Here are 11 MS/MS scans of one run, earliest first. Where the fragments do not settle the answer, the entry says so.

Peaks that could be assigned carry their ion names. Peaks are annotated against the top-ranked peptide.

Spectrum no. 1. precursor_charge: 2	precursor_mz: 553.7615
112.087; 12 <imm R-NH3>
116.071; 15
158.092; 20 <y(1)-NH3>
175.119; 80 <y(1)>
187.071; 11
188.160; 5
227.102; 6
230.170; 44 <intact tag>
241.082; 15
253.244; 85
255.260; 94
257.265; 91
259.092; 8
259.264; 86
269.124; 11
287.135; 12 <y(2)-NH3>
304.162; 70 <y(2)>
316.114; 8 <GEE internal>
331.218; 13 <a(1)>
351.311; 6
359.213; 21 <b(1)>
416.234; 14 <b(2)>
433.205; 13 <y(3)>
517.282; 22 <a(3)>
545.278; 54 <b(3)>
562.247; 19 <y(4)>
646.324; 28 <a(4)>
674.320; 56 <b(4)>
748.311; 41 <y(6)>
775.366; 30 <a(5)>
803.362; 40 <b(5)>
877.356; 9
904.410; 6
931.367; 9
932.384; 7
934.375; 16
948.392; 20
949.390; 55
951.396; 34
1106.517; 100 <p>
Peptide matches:
1. (tmt)-EGEEEER - 0.99

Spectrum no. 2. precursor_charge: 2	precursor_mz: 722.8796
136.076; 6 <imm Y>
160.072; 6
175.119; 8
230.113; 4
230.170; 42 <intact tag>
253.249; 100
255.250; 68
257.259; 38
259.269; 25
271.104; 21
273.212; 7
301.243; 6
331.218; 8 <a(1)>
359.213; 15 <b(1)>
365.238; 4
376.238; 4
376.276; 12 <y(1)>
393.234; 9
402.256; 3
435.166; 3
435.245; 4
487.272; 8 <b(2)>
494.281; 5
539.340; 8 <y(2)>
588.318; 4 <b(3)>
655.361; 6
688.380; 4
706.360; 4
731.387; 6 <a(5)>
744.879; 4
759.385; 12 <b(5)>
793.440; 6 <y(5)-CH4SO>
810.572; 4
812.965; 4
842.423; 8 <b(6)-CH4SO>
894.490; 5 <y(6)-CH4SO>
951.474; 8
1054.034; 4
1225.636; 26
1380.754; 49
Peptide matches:
1. (tmt)-EQTGNM(ox)YK(tmt) - 0.90

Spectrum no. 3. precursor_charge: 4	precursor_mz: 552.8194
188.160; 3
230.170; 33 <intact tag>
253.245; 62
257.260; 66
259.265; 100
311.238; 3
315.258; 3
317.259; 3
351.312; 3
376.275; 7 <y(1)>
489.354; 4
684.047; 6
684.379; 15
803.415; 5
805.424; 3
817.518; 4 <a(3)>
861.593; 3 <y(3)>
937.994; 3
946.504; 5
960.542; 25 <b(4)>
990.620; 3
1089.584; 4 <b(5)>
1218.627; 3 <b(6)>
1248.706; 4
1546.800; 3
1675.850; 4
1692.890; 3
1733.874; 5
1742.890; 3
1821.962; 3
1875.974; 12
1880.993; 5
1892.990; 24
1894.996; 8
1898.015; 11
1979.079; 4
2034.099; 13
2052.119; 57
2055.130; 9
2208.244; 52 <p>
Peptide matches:
1. (tmt)-EK(tmt)EDEEEK(tmt)QK(tmt) - 0.90

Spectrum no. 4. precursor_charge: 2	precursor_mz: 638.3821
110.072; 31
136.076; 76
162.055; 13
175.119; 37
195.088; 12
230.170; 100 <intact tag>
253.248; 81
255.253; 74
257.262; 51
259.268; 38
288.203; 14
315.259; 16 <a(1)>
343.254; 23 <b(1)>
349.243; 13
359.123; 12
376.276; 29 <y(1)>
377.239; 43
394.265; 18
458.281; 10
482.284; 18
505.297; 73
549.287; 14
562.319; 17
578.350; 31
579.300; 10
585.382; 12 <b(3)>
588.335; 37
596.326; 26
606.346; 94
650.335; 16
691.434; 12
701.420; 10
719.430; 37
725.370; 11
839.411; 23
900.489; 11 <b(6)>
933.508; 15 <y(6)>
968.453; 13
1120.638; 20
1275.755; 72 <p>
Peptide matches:
1. (tmt)-IIEAEDK(tmt) - 0.90

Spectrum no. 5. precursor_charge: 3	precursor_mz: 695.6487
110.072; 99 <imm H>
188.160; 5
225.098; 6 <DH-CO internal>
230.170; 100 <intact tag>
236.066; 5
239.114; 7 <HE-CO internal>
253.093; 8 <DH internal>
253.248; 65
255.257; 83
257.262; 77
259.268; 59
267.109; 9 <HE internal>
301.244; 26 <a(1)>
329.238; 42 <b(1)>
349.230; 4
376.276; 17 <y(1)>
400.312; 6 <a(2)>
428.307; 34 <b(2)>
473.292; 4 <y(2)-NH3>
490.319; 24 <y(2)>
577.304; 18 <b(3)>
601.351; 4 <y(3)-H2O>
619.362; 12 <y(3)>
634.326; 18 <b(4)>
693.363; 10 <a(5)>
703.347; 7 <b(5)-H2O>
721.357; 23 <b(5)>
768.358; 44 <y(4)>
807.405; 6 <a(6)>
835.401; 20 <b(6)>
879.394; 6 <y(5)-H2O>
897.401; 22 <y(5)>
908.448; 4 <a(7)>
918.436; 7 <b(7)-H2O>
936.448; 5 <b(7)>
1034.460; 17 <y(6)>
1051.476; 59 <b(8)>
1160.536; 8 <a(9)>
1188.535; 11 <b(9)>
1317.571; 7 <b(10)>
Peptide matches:
1. [+229.1629]-VVC[+45.9877]GSNTDHEC[+45.9877]ENK[+229.1629] - 0.90

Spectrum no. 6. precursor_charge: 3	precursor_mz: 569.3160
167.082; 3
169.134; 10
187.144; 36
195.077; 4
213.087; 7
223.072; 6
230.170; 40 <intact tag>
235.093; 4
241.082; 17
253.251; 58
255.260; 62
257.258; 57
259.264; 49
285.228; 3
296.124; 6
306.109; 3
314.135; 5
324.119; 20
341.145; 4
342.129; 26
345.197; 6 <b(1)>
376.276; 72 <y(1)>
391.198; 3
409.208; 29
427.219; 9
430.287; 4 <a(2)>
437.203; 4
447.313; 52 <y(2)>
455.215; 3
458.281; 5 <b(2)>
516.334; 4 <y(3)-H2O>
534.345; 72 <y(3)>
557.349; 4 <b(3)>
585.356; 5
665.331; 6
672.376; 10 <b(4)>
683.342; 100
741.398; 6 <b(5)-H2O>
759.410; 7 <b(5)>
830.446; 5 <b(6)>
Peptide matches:
1. (tmt)-DIVDSAINDSAK(tmt) - 0.99

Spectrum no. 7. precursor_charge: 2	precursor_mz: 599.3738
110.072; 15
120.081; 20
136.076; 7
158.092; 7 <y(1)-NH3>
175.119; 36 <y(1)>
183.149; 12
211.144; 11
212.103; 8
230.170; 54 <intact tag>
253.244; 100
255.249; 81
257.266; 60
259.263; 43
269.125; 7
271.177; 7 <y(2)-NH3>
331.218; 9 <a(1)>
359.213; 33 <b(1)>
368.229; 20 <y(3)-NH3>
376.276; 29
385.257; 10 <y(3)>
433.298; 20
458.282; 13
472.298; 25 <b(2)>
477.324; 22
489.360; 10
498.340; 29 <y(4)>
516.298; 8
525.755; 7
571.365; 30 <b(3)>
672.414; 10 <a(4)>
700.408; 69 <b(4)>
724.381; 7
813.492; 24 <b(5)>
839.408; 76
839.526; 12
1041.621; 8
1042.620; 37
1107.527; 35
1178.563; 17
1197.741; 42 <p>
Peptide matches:
1. (tmt)-ELVELPLR - 0.99

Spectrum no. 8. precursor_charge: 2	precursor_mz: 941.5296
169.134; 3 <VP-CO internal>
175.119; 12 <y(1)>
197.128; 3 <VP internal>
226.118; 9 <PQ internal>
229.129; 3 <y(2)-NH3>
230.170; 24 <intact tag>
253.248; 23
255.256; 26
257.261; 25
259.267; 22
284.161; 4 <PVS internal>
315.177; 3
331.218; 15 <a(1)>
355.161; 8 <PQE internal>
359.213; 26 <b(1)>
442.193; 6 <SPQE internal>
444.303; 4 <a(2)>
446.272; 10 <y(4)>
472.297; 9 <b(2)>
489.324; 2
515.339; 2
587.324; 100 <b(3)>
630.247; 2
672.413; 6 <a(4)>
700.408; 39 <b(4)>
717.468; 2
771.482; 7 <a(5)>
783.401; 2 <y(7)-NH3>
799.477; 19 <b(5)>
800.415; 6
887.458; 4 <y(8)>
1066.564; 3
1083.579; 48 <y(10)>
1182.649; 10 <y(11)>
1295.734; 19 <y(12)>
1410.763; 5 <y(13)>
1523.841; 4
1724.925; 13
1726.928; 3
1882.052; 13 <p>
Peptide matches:
1. (tmt)-ELDLVPVSPQESLAR - 0.99

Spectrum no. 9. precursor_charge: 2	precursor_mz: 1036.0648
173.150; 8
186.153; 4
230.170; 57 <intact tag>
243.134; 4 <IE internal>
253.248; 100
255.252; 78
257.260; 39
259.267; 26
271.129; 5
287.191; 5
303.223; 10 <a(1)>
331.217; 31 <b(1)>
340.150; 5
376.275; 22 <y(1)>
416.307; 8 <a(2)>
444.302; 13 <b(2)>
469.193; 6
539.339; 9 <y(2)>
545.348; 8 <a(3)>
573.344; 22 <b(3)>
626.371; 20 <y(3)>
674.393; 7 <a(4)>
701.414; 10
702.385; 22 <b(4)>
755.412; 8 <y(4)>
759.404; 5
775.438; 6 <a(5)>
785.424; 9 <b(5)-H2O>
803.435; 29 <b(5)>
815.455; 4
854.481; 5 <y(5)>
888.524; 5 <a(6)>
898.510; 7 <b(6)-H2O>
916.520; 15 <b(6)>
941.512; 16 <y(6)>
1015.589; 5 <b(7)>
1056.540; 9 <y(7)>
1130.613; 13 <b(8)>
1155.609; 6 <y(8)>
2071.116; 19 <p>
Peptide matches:
1. (tmt)-TIEETLVDSVESYK(tmt) - 0.99

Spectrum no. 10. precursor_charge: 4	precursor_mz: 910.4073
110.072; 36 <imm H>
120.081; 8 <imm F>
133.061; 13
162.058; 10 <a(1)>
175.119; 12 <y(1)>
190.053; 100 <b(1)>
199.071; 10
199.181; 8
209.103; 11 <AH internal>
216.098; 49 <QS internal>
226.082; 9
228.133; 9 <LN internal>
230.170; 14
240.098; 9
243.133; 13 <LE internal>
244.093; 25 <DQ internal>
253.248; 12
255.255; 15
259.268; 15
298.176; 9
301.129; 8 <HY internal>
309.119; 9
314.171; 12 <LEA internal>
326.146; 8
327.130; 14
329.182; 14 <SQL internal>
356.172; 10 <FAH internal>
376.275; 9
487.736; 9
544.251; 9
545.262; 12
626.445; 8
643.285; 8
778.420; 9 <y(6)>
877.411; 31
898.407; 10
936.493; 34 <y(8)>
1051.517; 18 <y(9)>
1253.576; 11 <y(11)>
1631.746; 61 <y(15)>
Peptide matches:
1. (ac)-M(ox)DQQSQLLEAATDFAHYPGSHSDDSATQFLNR - 0.60

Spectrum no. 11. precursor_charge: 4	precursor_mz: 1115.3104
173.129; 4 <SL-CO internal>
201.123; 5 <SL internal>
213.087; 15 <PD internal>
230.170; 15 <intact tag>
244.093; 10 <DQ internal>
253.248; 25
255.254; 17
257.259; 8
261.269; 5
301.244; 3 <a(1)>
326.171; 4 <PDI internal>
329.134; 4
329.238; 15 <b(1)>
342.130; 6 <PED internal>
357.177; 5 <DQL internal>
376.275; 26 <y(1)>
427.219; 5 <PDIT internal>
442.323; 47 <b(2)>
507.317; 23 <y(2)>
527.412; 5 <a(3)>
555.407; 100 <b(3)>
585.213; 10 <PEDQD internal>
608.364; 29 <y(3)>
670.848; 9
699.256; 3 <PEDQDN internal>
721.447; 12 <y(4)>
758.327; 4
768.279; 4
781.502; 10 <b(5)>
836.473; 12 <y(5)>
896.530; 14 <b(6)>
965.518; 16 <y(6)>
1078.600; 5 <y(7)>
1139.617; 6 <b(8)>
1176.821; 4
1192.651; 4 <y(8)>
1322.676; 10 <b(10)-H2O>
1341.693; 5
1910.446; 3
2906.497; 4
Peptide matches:
1. (tmt)-VLIPEDQDNSVSLADQLENPDITSEDAQNLEDLTMK(tmt) - 0.90

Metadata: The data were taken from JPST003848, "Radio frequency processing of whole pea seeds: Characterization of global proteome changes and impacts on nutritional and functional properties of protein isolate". Origin (species): Lathyrus oleraceus subsp. oleraceus. The sample: material: seed protein isolate. The peptides result from digestion with trypsin. Analysis was carried out on Q Exactive.